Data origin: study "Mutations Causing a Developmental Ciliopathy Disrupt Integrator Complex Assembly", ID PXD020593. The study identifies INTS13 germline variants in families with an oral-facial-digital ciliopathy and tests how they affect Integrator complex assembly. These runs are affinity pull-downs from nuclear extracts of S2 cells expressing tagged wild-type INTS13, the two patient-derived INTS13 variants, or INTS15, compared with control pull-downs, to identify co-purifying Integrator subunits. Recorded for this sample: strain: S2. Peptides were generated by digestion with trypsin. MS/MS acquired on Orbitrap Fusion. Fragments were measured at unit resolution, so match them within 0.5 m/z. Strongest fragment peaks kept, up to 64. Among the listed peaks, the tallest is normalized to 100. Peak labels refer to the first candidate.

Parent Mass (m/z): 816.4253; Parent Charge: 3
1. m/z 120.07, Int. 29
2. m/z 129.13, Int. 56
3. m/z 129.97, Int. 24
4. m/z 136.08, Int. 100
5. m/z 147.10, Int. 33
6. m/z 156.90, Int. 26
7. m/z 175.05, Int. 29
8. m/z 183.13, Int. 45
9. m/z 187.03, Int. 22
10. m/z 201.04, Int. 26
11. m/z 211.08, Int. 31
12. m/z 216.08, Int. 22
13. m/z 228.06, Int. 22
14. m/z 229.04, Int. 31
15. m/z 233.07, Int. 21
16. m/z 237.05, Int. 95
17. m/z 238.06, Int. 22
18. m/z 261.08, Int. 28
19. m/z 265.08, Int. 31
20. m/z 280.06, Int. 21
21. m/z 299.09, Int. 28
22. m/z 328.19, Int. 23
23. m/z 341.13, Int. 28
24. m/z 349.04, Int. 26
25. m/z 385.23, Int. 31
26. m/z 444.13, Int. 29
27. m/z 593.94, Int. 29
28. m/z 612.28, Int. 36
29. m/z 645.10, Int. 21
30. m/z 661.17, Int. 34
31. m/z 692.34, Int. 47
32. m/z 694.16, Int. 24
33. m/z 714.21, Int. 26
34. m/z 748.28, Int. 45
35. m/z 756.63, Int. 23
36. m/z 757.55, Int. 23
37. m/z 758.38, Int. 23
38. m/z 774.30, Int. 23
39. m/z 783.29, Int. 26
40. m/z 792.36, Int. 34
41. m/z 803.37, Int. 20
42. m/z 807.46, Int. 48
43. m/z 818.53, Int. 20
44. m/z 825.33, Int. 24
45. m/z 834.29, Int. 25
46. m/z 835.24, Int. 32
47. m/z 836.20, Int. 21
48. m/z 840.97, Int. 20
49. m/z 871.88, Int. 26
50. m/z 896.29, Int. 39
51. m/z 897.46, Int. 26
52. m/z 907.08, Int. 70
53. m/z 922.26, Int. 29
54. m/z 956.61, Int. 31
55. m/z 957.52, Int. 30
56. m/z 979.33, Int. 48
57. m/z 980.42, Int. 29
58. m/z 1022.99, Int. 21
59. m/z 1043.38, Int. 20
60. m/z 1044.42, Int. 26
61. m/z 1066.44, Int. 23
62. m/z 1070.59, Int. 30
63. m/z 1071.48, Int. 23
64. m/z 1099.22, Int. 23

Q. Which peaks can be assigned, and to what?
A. 120.07 Imm-F; 136.08 Imm-Y; 175.05 y1; 280.06 a3; 385.23 y3; 612.28 y5; 692.34 y12^2; 714.21 y19^3; 758.38 y13^2; 807.46 y14^2 or y7-18; 825.33 y7; 834.29 b8; 871.88 y15^2; 896.29 y8; 897.46 y8 isotope; 907.08 y16^2; 956.61 y17^2; 1022.99 b19-18^2; 1043.38 y9; 1070.59 y19^2

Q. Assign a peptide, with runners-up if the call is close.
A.
1. YGSPMVAQVMPDKFANVNIPIR - firm